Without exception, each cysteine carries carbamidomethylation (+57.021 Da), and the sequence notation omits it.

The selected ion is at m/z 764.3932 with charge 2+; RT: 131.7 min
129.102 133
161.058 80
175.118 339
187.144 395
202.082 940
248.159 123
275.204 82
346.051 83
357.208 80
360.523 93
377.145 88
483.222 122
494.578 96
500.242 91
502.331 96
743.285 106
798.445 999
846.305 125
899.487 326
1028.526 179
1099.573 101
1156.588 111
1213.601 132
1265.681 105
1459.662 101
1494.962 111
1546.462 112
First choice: SNLGGAETPGEQIVR
Reliability: 0.99
Modified residues: none; Calculated mass: 1526.7689 Da; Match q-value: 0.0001; From protein: Myb-like domain-containing protein (TRIADDRAFT_58588, B3S344); Residues whose order the peaks leave open: S1-N2, P9-V14
Fragment annotation:
* 175.118 = y1
* 798.445 = y7
* 899.487 = y8
* 1028.526 = y9
* 1099.573 = y10
* 1156.588 = y11
* 1213.601 = y12
* 202.082 = b2
* 500.242 = b6
* 483.222 = b6-NH3

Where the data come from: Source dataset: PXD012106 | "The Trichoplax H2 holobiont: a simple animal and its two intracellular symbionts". Origin (species): Trichoplax sp. H2. Conditions of this sample: material: whole animals. The protein sample was treated with trypsin for digestion. Spectra from Q Exactive, fragmentation method HCD.